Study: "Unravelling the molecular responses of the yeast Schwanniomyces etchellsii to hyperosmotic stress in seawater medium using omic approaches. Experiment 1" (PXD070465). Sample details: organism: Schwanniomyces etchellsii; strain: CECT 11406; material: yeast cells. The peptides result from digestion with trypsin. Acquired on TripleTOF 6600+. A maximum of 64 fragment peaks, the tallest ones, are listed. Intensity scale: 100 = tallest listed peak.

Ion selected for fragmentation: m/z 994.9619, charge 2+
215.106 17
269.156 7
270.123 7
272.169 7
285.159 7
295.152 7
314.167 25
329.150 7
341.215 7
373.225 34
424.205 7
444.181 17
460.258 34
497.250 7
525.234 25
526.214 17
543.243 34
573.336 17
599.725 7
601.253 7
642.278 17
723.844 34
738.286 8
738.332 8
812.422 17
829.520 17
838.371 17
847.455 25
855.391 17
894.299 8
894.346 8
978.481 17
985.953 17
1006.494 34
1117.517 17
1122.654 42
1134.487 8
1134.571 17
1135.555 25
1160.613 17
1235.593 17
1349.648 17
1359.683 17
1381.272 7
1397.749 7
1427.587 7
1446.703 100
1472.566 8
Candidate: VDVNDPNTQC(cam)IC(cam)LSPTR (very strong)
Modifications: carbamidomethylation on C10 and carbamidomethylation on C12
Molecular formula: C80H133N25O30S2
Error: +0.0 ppm
Intensity explained: 58%
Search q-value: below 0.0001
Observed mass: 1987.909 Da
Residues whose order the peaks leave open: V1-D2, N4-D5, C10-C12, P15-R17
Identified fragments: y12 (1446.703) | b5 (543.243) | y8 (1006.494) | y3 (373.225) | y4 (460.258) | y12(2+) (723.844) | b3 (314.167) | b5-H2O (525.234) | b2 (215.106) | b5-NH3 (526.214) | y5 (573.336) | y14(2+) (838.371) | b8 (855.391) | precursor-H2O(2+) (985.953) | y9-NH3 (1117.517) | y9 (1134.571) | y10 (1235.593) | y11 (1349.648) | internal-DVN (329.150)